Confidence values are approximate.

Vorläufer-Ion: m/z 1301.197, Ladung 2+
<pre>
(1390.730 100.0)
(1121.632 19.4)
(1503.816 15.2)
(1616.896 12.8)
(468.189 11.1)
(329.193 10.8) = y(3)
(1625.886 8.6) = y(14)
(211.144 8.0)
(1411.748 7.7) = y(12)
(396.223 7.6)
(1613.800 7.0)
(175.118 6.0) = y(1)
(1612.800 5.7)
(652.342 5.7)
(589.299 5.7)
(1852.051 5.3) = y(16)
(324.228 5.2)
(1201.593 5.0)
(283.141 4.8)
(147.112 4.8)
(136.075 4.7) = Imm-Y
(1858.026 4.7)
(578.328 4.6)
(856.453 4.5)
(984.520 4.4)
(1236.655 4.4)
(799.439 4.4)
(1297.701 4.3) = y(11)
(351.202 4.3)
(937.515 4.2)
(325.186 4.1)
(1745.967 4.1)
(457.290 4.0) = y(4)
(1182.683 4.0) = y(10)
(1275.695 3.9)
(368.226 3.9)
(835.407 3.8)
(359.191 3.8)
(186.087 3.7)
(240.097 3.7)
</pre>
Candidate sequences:
1. YVSDEVGLLTLNDILQELEKPGR | 0.90
Chemical formula: C115H189N29O39 | Backbone bonds with an ion: 8 of 22 | Source protein: RNA-binding transcriptional accessory protein (CTI18_07510, A0A2G8ICM1) | Taxon: Prevotella intermedia | Measured neutral mass: 2600.379 Da
Further peaks fit a co-eluting peptide: ANPLLSM[Oxidation]LQLIPGDALSVVGYASVR [z=2] - b(2) 186.087, b(3) 283.141, b(4) 396.223, y(6) 652.342, b(8) 856.453, y(9) 937.515, b(9) 984.520, y(11) 1121.632, y(12) 1236.655, y(14) 1390.730, y(15) 1503.816, y(16) 1616.896

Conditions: The specimen is from Prevotella intermedia ATCC 25611 = DSM 20706. Sample conditions: strain: ATCC 25611; medium: brain-heart infusion and tryptic soy broth with hemin, vitamin K and cysteine; time: 24 h growth. Digested with trypsin. The instrument was Orbitrap Fusion Lumos.